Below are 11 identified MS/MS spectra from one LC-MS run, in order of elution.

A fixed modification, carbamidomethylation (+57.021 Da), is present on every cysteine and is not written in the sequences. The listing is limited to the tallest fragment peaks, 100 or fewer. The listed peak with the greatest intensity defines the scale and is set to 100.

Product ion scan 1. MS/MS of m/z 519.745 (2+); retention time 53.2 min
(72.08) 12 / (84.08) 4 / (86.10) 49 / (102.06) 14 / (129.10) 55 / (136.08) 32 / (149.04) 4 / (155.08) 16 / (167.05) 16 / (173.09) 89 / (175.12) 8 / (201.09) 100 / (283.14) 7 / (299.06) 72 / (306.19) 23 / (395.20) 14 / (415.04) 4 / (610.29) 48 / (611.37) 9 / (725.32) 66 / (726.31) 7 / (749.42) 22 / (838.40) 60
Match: AELDSQGYR - very strong, 99%
Chemical formula: C43H67N13O17 | Theoretical neutral mass: 1037.4778 Da | Bond coverage: 5 of 8 | Source protein: Xanthine phosphoribosyltransferase (xpt, Q88CB6) | Position in protein: 163-171 | Taxon: Pseudomonas putida | Observed mass: 1037.475 Da | Order taken from the database: A1-E2, S5-Q6, G7-Y8
Interpreted peaks: {"86.10": "immonium L/I", "102.06": "immonium E", "136.08": "immonium Y", "173.09": "a(2)", "175.12": "y(1)", "201.09": "b(2)", "395.20": "y(3)", "610.29": "y(5)", "725.32": "y(6)", "838.40": "y(7)"}

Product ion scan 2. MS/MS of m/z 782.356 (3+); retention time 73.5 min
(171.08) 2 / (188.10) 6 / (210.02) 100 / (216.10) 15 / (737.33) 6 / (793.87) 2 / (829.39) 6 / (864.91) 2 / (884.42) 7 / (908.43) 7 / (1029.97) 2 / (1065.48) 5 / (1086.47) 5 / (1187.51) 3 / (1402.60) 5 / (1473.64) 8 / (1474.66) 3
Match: NTADQSAAIASQTSDGMQQQHR - very strong, 99%
Chemical formula: C91H149N33O38S | Theoretical neutral mass: 2344.0462 Da | Bond coverage: 11 of 21 | Source protein: Methyl-accepting chemotaxis protein McpU (mcpU, Q88NI1) | Position in protein: 422-443 | Taxon: Pseudomonas putida | Observed mass: 2344.046 Da | Order taken from the database: N1-T2, D4-Q5, S11-Q12, S14-D15, G16-R22
Interpreted peaks: {"188.10": "a(2)", "216.10": "b(2)", "737.33": "y(13)^2+", "793.87": "y(14)^2+", "829.39": "y(15)^2+", "864.91": "y(16)^2+", "884.42": "y(7)", "908.43": "y(17)^2+", "1029.97": "y(19)^2+", "1065.48": "y(20)^2+", "1086.47": "y(9)", "1187.51": "y(10)", "1402.60": "y(12)", "1473.64": "y(13)"}

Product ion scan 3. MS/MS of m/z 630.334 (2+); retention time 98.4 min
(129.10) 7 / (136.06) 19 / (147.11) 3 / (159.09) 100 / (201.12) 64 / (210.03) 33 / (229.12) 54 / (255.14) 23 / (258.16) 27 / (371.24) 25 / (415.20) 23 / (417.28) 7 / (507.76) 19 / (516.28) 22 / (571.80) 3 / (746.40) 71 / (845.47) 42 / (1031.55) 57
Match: VEWVDVDAAKK - very strong, 99%
Chemical formula: C57H90N14O18 | Theoretical neutral mass: 1258.6558 Da | Bond coverage: 5 of 10 | Source protein: Small ribosomal subunit protein uS4 (rpsD, Q88QL2) | Position in protein: 168-178 | Taxon: Pseudomonas putida | Observed mass: 1258.653 Da | Order taken from the database: V1-E2, D5-D7, A8-K10
Interpreted peaks: {"129.10": "y(1)-H2O", "147.11": "y(1)", "159.09": "immonium W", "201.12": "a(2)", "229.12": "b(2)", "415.20": "b(3)", "417.28": "y(4)", "507.76": "y(9)-NH3^2+", "516.28": "y(9)^2+", "746.40": "y(7)", "845.47": "y(8)", "1031.55": "y(9)"}

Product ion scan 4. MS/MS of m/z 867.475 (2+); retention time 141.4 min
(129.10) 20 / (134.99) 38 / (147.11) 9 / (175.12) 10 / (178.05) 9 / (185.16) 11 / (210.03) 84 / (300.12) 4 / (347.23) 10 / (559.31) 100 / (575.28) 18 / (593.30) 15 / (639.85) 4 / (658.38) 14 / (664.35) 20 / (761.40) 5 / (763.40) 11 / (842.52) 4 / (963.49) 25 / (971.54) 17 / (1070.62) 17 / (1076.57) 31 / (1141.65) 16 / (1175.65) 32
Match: LVNEHAVEAIVPDSIK - very strong, 99%
Chemical formula: C77H128N20O25 | Theoretical neutral mass: 1732.9359 Da | Bond coverage: 10 of 15 | Source protein: MAE-28990/MAE-18760-like HEPN domain-containing protein (PP_5620, A0A140FWH2) | Position in protein: 22-37 | Taxon: Pseudomonas putida | Observed mass: 1732.935 Da | Order taken from the database: L1-V2, N3-E4, E8-A9, P12-D13, S14-I15
Interpreted peaks: {"129.10": "y(1)-H2O", "147.11": "y(1)", "185.16": "a(2)", "300.12": "int PDS", "347.23": "y(3)", "559.31": "y(5)", "575.28": "b(5)-H2O", "593.30": "b(5)", "639.85": "y(12)^2+", "658.38": "y(6)", "664.35": "b(6)", "761.40": "y(14)^2+", "763.40": "b(7)", "963.49": "b(9)", "971.54": "y(9)", "1070.62": "y(10)", "1076.57": "b(10)", "1141.65": "y(11)", "1175.65": "b(11)"}

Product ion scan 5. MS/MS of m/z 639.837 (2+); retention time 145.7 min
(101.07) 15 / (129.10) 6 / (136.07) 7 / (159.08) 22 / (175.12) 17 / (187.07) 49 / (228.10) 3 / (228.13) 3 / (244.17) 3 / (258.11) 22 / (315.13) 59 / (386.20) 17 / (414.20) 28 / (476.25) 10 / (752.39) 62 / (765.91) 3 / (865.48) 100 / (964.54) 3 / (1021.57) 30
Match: DAAGVILYTAER - very strong, 99%
Chemical formula: C56H91N15O19 | Theoretical neutral mass: 1277.6616 Da | Bond coverage: 7 of 11 | Source protein: Isovaleryl-CoA dehydrogenase, mitochondrial (ivd, Q88FM5) | Position in protein: 320-331 | Taxon: Pseudomonas putida | Observed mass: 1277.659 Da | Order taken from the database: D1-A2, L7-Y8, T9-E11
Interpreted peaks: {"136.07": "immonium Y", "159.08": "a(2)", "175.12": "y(1)", "187.07": "b(2)", "228.13": "int AGV", "258.11": "b(3)", "315.13": "b(4)", "386.20": "a(5)", "414.20": "b(5)", "476.25": "y(4)", "752.39": "y(6)", "865.48": "y(7)", "964.54": "y(8)", "1021.57": "y(9)"}

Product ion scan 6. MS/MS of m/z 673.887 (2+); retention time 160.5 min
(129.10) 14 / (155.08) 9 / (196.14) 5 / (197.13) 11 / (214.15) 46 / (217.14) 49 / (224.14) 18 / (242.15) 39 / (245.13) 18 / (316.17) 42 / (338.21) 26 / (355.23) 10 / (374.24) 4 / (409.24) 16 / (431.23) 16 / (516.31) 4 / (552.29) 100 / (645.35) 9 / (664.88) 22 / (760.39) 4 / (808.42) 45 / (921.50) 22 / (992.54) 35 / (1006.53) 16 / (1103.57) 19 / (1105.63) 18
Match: QLIALYEAAGVAK - very strong, 99%
Chemical formula: C62H103N15O18 | Theoretical neutral mass: 1345.7606 Da | Bond coverage: 7 of 12 | Source protein: Transaldolase (tal, Q88KX1) | Position in protein: 107-119 | Taxon: Pseudomonas putida | Observed mass: 1345.759 Da | Order taken from the database: Q1-L2, G10-K13
Interpreted peaks: {"129.10": "y(1)-H2O", "214.15": "a(2)", "224.14": "b(2)-H2O", "242.15": "b(2)", "338.21": "b(3)-NH3", "355.23": "b(3)", "374.24": "y(4)", "409.24": "b(4)-NH3", "516.31": "y(6)", "645.35": "y(7)", "664.88": "parent-H2O^2+", "808.42": "y(8)", "921.50": "y(9)", "992.54": "y(10)", "1105.63": "y(11)"}

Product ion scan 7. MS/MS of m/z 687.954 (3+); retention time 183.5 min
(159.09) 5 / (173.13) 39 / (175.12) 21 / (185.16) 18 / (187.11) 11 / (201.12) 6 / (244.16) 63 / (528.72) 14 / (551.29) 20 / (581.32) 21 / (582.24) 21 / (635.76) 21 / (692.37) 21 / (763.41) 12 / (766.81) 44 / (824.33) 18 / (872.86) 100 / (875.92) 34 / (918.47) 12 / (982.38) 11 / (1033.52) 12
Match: VSMPDFDVDFCMDGRDR - strong, 90%
Chemical formula: C85H128N24O30S3 | Theoretical neutral mass: 2060.8390 Da | Bond coverage: 7 of 16 | Source protein: DNA polymerase III subunit alpha (dnaEA, Q88MG5) | Position in protein: 399-415 | Taxon: Pseudomonas putida | Observed mass: 2060.840 Da | Order taken from the database: V1-S2, F6-D7, V8-D9, F10-D16
Interpreted peaks: {"175.12": "y(1)", "187.11": "b(2)", "528.72": "y(8)^2+", "582.24": "y(14)^3+", "635.76": "y(10)^2+", "766.81": "y(12)^2+", "824.33": "y(13)^2+", "872.86": "y(14)^2+"}

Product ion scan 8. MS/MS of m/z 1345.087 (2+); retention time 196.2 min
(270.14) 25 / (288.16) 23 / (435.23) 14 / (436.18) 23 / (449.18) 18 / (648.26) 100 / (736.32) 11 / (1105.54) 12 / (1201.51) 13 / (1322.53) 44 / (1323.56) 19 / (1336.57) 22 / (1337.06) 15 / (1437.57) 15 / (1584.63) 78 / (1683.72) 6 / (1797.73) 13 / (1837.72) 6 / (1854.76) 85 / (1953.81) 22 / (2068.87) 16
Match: TSVFWDVGNVFDTNCGNKPDCEK - very strong, 99%
Chemical formula: C115H169N31O40S2 | Theoretical neutral mass: 2688.1585 Da | Bond coverage: 12 of 22 | Observed mass: 2688.159 Da | Order taken from the database: T1-V3, T13-K18, P19-D20, C21-K23
Interpreted peaks: {"270.14": "b(3)-H2O", "288.16": "b(3)", "435.23": "b(4)", "436.18": "y(3)", "449.18": "int FWD", "648.26": "y(5)", "736.32": "b(6)", "1105.54": "b(10)", "1201.51": "y(20)^2+", "1322.53": "y(11)", "1336.57": "parent-NH3^2+", "1437.57": "y(12)", "1584.63": "y(13)", "1683.72": "y(14)", "1797.73": "y(15)", "1837.72": "y(16)-NH3", "1854.76": "y(16)", "1953.81": "y(17)", "2068.87": "y(18)"}

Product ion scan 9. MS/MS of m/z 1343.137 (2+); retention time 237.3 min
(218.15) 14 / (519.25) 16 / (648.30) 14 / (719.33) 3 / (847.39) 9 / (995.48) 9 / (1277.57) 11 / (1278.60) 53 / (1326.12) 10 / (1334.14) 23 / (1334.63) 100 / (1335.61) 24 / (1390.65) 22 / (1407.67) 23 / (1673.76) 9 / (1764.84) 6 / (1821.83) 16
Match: QALNWNHGPFEIPADIYAEWDAK - strong, 90%
Chemical formula: C125H173N31O36 | Theoretical neutral mass: 2684.2660 Da | Bond coverage: 8 of 22 | Source protein: Transketolase (tktA, Q88D62) | Position in protein: 274-296 | Taxon: Pseudomonas putida | Observed mass: 2684.259 Da | Order taken from the database: Q1-H7, P9-I12, P13-D15, I16-Y17, W20-D21, A22-K23
Interpreted peaks: {"218.15": "y(2)", "519.25": "y(4)", "648.30": "y(5)", "719.33": "y(6)", "847.39": "b(7)-NH3", "995.48": "y(8)", "1277.57": "b(11)-NH3", "1278.60": "y(11)", "1334.14": "parent-H2O^2+", "1334.63": "parent-NH3^2+", "1390.65": "b(12)-NH3", "1407.67": "b(12)", "1673.76": "b(15)-NH3", "1764.84": "y(15)", "1821.83": "y(16)"}

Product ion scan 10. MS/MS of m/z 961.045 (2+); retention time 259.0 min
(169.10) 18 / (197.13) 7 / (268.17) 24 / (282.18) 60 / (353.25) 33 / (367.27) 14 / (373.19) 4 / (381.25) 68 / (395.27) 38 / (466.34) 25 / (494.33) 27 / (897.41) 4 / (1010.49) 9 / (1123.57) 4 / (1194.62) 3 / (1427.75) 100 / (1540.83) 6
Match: VPALIPFQTFFELLASK - strong, 90%
Chemical formula: C95H145N19O23 | Theoretical neutral mass: 1920.0761 Da | Bond coverage: 4 of 16 | Source protein: Phenylalanine-4-hydroxylase (phhA, Q88EH3) | Position in protein: 81-97 | Taxon: Pseudomonas putida | Observed mass: 1920.075 Da | Order taken from the database: V1-P2, P6-K17
Interpreted peaks: {"169.10": "int PA", "197.13": "b(2)", "268.17": "b(3)", "282.18": "int PAL", "353.25": "a(4)", "373.19": "int PFQ", "381.25": "b(4)", "395.27": "int PALI", "466.34": "a(5)", "494.33": "b(5)", "1427.75": "y(12)", "1540.83": "y(13)"}

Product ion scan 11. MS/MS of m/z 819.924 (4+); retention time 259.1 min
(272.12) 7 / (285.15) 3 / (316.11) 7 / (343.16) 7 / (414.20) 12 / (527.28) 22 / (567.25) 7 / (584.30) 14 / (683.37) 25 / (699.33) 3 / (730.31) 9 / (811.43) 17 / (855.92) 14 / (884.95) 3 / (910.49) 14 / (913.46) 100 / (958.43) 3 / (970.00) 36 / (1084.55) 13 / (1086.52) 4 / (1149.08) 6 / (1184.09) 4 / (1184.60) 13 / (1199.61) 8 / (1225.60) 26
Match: AAAEALGVQVAEDLLGQGAEAILKEVYGEAGHP - very strong, 99%
Chemical formula: C144H230N38O49 | Theoretical neutral mass: 3275.6674 Da | Bond coverage: 16 of 32 | Source protein: Porphobilinogen deaminase (hemC, Q88RE5) | Position in protein: 281-313 | Taxon: Pseudomonas putida | Observed mass: 3275.667 Da | Order taken from the database: A1-E4, A11-D13, Q17-I22, E25-V26, G28-P33
Interpreted peaks: {"272.12": "int AAE", "285.15": "int GVQ", "316.11": "int AED", "343.16": "b(4)", "414.20": "b(5)", "527.28": "b(6)", "567.25": "y(6)", "584.30": "b(7)", "683.37": "b(8)", "730.31": "y(7)", "811.43": "b(9)", "884.95": "y(17)^2+", "910.49": "b(10)", "913.46": "y(18)^2+", "958.43": "y(9)", "970.00": "y(19)^2+", "1086.52": "y(10)", "1184.09": "y(23)^2+", "1199.61": "y(11)", "1225.60": "b(13)"}

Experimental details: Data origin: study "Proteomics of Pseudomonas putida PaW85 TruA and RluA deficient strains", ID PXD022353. Derived from Pseudomonas putida KT2440. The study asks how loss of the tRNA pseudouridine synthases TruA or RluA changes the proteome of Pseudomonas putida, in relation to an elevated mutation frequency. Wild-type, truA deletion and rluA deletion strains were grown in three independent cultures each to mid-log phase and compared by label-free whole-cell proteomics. Proteolytic enzyme: trypsin. MS used: LTQ Orbitrap XL.